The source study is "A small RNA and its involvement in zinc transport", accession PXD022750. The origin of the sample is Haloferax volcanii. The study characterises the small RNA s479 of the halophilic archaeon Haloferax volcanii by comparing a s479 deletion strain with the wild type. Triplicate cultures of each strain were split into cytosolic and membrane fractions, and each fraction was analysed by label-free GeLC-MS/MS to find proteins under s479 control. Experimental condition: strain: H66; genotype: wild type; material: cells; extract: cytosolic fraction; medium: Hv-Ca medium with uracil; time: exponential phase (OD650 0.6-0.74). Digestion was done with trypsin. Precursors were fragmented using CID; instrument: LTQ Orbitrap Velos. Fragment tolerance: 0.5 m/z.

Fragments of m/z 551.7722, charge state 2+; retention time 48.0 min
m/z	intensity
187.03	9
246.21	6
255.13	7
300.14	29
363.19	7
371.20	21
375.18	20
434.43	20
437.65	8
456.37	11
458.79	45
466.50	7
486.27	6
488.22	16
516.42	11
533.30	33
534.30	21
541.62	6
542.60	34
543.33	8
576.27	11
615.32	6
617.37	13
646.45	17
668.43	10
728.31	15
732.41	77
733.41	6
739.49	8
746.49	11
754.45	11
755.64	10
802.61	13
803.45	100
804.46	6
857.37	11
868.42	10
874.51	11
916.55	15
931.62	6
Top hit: DALADELEAR (very high, 99%)
PTMs: none | Elemental formula: C45H75N13O19 | Matched intensity: 63% | Bonds covered: 7 of 9 | Source protein: Phosphoribosyltransferase domain-containing protein (FQA18_06800, A0A558GCD5) | Protein positions: 65-74 | Species: Haloferax volcanii | Residues whose order the peaks leave open: D1-A2, A9-R10
Ions assigned:
m/z 246.21: y2
m/z 375.18: y3
m/z 488.22: y4
m/z 617.37: y5
m/z 732.41: y6
m/z 803.45: y7
m/z 916.55: y8
m/z 458.79: y8++
m/z 187.03: b2
m/z 300.14: b3
m/z 371.20: b4
m/z 486.27: b5
m/z 615.32: b6
m/z 728.31: b7
m/z 857.37: b8
m/z 542.60: precursor-H2O++
m/z 733.41: y6 13C
m/z 804.46: y7 13C